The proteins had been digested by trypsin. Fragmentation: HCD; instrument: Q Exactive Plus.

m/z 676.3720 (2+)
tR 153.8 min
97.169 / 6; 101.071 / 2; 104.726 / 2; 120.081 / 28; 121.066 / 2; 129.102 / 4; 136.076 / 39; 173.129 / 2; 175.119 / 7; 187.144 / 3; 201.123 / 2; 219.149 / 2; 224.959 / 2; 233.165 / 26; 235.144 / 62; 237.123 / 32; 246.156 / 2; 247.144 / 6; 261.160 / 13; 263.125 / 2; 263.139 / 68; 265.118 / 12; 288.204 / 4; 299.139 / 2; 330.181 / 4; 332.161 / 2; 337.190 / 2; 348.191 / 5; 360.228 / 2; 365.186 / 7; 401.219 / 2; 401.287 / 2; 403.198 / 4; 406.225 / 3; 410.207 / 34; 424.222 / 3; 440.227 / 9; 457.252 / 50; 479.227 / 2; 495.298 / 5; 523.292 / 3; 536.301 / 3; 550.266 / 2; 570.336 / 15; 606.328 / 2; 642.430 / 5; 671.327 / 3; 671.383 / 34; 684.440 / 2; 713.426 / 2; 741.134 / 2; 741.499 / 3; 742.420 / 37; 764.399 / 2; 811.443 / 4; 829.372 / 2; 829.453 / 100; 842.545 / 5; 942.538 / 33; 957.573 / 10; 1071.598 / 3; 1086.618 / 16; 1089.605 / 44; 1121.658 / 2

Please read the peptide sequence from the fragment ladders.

Precursor m/z 676.3720, charge 2+, neutral mass 1350.729 Da.

Start at 19.018 (water plus a proton) and follow the y series from the C-terminus:
y1 175.119: +156.101 = R
y2 246.156: +71.037 = A
y4 457.252: +211.096 = a gap that may be N + P (this step gives no order)
y5 570.336: +113.084 = L/I
y6 671.383: +101.047 = T
y7 742.420: +71.037 = A
y8 829.453: +87.033 = S
y9 942.538: +113.085 = L/I
y10 1089.605: +147.067 = F
Last y -> MH+ (whole peptide): 262.13 = a gap that may be V + Y (this step gives no order)

Starting from a proton (1.007), the b series reads from the N-terminus:
b2 263.139: +262.132 = a gap that may be V + Y (this step gives no order)
b3 410.207: +147.068 = F
b4 523.292: +113.085 = L/I

That gives [gap 262.132]FLSATL[gap 211.096]AR; these steps do not settle the rest. Read L as L or I.

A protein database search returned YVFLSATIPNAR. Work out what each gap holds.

The gap of 262.132 is YV, calculated 262.132.
The gap of 211.096 is PN, calculated 211.096.
Total: 1350.730 Da calculated, 1350.729 Da from the precursor.

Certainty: confident
Explained peaks: F immonium (120.081) | Y immonium (136.076) | LS-CO internal (173.129) | y1 (175.119) | LS internal (201.123) | VF-CO internal (219.149) | FL-CO internal (233.165) | a2 (235.144) | y2 (246.156) | VF internal (247.144) | FL internal (261.160) | b2 (263.139) | FLS-H2O internal (330.181) | FLS internal (348.191) | VFL internal (360.228) | y8-H2O++ (406.225) | b3 (410.207) | y4-NH3 (440.227) | y4 (457.252) | a4 (495.298) | b4 (523.292) | y10-H2O++ (536.301) | y5 (570.336) | y6 (671.383) | y7 (742.420) | b7-H2O (764.399) | y8-H2O (811.443) | y8 (829.453) | y9 (942.538) | y10-H2O (1071.598) | y10 (1089.605)